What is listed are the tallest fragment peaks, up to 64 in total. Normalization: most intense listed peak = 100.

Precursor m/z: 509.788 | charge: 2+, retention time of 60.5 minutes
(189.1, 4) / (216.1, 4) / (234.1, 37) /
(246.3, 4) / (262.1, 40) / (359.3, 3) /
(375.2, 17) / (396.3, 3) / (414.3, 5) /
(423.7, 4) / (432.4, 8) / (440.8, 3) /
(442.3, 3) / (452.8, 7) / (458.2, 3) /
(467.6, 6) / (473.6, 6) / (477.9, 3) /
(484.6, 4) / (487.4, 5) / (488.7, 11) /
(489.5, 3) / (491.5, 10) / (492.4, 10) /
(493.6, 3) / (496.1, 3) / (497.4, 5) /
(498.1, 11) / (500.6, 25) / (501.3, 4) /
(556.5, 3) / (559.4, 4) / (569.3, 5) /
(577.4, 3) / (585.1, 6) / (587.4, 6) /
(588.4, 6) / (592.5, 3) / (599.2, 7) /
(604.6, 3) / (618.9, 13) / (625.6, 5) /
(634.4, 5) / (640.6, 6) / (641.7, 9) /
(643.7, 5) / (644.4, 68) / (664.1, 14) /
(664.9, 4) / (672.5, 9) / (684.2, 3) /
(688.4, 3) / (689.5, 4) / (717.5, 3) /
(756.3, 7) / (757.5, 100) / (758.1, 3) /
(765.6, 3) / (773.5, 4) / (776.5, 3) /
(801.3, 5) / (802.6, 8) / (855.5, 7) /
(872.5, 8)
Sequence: (+57.02)-GFLGNNIVK (0.80)
Measured neutral mass: 1017.561 Da
Fragment assignments: y7 757.5, y6 644.4, b2 262.1, a2 234.1, precursor-H2O^2+ 500.6, b3 375.2, b8 872.5, b8-NH3 855.5, y5 587.4, b4-H2O 414.3, y2 246.3, b7 773.5, y3 359.3

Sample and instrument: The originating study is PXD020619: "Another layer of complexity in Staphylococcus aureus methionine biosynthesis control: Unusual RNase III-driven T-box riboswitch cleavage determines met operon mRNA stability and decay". Derived from Staphylococcus aureus subsp. aureus str. Newman. The sample: strain: Newman; material: cells; medium: chemically defined medium without methionine; treatment: methionine addition after methionine deprivation; dose: 10 mM methionine; time: 240 min after methionine addition; method: Orbitrap Elite, label-free. Digestion: trypsin. Acquired with CID fragmentation. Fragment m/z values are accurate only to about 0.5.